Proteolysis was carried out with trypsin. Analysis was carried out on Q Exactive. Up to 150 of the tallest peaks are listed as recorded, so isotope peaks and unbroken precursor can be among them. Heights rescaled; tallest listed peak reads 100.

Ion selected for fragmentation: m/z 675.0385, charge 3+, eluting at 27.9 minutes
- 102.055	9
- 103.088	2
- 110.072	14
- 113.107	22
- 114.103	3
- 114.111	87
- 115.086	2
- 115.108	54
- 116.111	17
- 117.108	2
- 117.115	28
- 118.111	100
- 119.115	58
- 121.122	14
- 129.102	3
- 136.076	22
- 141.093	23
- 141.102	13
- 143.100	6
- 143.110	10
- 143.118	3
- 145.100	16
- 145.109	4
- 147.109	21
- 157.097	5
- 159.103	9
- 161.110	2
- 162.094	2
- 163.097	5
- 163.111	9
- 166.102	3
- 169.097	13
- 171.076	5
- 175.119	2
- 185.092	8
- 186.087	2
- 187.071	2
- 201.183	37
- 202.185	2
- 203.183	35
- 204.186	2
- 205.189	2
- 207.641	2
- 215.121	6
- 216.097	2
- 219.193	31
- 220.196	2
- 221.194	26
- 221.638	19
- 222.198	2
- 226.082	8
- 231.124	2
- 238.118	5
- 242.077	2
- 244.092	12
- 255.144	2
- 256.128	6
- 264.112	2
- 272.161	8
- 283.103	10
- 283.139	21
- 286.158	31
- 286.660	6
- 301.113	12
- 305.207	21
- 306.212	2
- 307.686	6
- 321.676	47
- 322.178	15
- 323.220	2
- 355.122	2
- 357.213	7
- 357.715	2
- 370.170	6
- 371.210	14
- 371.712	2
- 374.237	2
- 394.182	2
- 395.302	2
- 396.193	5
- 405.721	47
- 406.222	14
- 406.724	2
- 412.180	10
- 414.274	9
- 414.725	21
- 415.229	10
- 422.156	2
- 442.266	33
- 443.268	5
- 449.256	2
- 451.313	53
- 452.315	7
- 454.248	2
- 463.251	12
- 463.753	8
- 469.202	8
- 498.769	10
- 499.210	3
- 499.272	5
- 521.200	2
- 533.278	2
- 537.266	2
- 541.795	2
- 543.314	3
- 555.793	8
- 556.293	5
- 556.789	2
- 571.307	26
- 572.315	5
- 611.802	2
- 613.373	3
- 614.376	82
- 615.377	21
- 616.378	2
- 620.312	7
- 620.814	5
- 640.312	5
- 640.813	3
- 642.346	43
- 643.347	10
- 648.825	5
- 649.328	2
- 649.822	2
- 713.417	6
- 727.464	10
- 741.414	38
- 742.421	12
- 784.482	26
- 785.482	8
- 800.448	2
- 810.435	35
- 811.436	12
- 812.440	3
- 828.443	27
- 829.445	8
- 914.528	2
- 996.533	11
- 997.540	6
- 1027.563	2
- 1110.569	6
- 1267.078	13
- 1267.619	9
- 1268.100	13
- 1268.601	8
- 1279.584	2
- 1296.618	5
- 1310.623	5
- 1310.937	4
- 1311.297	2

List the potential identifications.
[iTRAQ8plex]-HEAVSPANEGIYK[iTRAQ8plex]
Est. probability: 99%

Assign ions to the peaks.
118.111  reporter
114.111  reporter
614.376  y2
119.115  reporter
115.108  reporter
451.313  y1
405.721  b5-H2O++
321.676  b3++
642.346  b3
741.414  b4
810.435  b5-H2O
442.266  b1
286.158  b2++
117.115  reporter
828.443  b5
571.307  b2
784.482  y4
113.107  reporter
136.076  imm(Y)
414.725  b5++
615.377  y2 isotope
283.139  internal PAN
305.207  cleaved tag
221.638  b1++
116.111  reporter
322.178  b3++ isotope
371.210  b4++
121.122  reporter
110.072  imm(H)
406.222  b5-H2O++ isotope
141.102  internal PA-CO
169.097  internal PA
244.092  internal NE
811.436  b5-H2O isotope
463.251  b6++
301.113  internal NEG
742.421  b4 isotope
996.533  b7
498.769  b7++
643.347  b3 isotope
283.103  internal NEG-H2O
412.180  internal PANE
727.464  y3
415.229  b5++ isotope
414.274  a1
102.055  imm(E)
185.092  internal SP
785.482  y4 isotope
829.445  b5 isotope
469.202  internal PANEG
555.793  b8++
463.753  b6++ isotope
226.082  internal NE-H2O
452.315  y1 isotope
620.312  b9++
286.660  b2++ isotope
256.128  internal SPA
713.417  a4
370.170  internal SPAN
1110.569  b8
997.540  b7 isotope
443.268  b1 isotope
620.814  b9++ isotope
572.315  b2 isotope
499.272  b7++ isotope
556.293  b8++ isotope
238.118  internal SPA-H2O
157.097  internal SP-CO
640.312  b10-NH3++
648.825  b10++
543.314  a2
114.103  reporter
812.440  b5-H2O 2nd isotope
640.813  b10-NH3++ isotope
454.248  b6-H2O++
1027.563  y6
800.448  a5
649.328  b10++ isotope
406.724  b5-H2O++ 2nd isotope
616.378  y2 2nd isotope
186.087  internal AN
556.789  b8++ 2nd isotope
216.097  internal NE-CO
611.802  b9-NH3++
187.071  internal EG
117.108  reporter
371.712  b4++ isotope
306.212  cleaved tag isotope

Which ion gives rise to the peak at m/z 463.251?
The peak at m/z 463.251 comes from b6++, that is, the first 6 residues (HEAVSP), charge 2+.

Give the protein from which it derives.
Basement membrane proteoglycan (unc-52, A0A0V1FWG6), residues 1667 to 1679.